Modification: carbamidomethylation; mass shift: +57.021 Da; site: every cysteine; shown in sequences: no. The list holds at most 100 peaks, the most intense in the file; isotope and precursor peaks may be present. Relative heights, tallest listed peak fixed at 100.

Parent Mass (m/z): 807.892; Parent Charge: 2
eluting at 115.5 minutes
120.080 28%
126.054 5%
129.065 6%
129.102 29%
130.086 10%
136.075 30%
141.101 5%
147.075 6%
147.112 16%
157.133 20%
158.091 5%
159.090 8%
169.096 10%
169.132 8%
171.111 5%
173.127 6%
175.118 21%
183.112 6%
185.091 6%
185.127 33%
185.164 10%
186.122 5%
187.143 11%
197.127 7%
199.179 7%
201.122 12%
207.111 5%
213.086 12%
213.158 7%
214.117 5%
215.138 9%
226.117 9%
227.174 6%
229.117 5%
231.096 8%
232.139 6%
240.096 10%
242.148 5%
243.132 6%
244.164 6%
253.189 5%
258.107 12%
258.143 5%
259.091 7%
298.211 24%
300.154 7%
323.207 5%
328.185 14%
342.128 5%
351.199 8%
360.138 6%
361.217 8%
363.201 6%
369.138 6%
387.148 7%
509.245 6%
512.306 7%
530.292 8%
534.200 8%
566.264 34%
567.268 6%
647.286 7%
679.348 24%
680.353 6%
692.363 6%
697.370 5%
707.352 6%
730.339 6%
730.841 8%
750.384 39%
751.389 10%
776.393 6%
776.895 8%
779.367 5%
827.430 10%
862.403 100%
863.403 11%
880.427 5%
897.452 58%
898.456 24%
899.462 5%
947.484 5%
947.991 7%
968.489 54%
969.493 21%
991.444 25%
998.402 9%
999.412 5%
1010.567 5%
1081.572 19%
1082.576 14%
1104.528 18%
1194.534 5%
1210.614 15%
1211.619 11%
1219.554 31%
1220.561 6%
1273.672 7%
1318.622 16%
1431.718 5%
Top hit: SSTEELAFALGNYGR
How sure: 99%
Not ruled out: none
Calculated mass: 1613.7686 Da
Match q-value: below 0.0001
Source protein: SKI3 subunit of superkiller complex (SKIC3, A0A671Y6Z5)
Residues: 1012-1026
Interpreted peaks:
  120.080 immonium F
  136.075 immonium Y
  147.075 a2
  158.091 y1-NH3
  175.118 y1
  232.139 y2
  242.148 int(ALG)
  258.107 b3-H2O
  342.128 int(TEE-H2O)
  360.138 int(TEE)
  387.148 b4-H2O
  509.245 y4
  534.200 b5
  566.264 y5
  567.268 y5 M+1
  647.286 b6
  679.348 y6
  680.353 y6 M+1
  750.384 y7
  751.389 y7 M+1
  880.427 y8-NH3
  897.452 y8
  898.456 y8 M+1
  899.462 y8 M+2
  968.489 y9
  969.493 y9 M+1
  1081.572 y10
  1082.576 y10 M+1
  1210.614 y11
  1211.619 y11 M+1
Further peaks fit a co-eluting peptide: ALLVDLEPGTMDSVR [z=2] - b2 185.127, b3 298.211, y3 361.217, b5 512.306, y8 862.403, y9 991.444, y10 1104.528, y11 1219.554, y12 1318.622

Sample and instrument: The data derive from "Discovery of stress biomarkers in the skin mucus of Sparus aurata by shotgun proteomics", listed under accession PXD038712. Organism of origin: Sparus aurata. The sample: material: skin mucus; treatment: hypoxia. The peptides come from proteins digested with trypsin. The mass spectrometer used for acquisition was Q Exactive.